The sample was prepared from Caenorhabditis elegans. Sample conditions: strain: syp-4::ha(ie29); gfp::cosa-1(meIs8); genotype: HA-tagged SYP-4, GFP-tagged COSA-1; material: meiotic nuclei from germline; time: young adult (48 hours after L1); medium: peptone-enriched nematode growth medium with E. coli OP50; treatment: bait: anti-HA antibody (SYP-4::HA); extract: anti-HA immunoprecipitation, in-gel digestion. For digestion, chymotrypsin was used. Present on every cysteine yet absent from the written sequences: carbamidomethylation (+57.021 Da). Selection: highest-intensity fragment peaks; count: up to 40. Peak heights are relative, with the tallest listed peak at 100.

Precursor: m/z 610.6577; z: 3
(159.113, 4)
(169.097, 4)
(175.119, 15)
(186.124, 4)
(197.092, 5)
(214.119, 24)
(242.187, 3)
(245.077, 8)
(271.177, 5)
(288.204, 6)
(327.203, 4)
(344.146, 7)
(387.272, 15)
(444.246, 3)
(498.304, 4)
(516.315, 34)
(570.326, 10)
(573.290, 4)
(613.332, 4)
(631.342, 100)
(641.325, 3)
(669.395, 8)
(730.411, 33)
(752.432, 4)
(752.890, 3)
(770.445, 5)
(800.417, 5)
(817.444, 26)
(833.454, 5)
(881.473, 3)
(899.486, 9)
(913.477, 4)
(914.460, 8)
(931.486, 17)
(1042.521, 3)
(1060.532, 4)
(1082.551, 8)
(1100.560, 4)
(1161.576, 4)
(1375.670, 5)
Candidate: VNIKDVTENSVDEVIR
Chance of being right: 99%
Modified residues: none
Formula: C77H132N22O29
Error: -1.0 ppm
Matched intensity: 95%
Bond coverage: 14 of 15
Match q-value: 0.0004
Protein's organism: Caenorhabditis elegans
Measured neutral mass: 1828.951 Da
Peak assignments: y1 175.12, a2 186.12, b2-NH3 197.09, b2 214.12, internal IK 242.19, internal DE 245.08, y2-NH3 271.18, y2 288.20, b3 327.20, internal VDE 344.15, y3 387.27, internal KDVT 444.25, y4-H2O 498.30, y4 516.32, b5 570.33, y5-H2O 613.33, y5 631.34, b6 669.40, y6 730.41, b7-H2O 752.43, b7 770.45, y7-NH3 800.42, y7 817.44, b8-H2O 881.47, b8 899.49, y8-H2O 913.48, y8-NH3 914.46, y8 931.49, y9-H2O 1042.52, y9 1060.53, b10-H2O 1082.55, b10 1100.56, y10 1161.58, y12 1375.67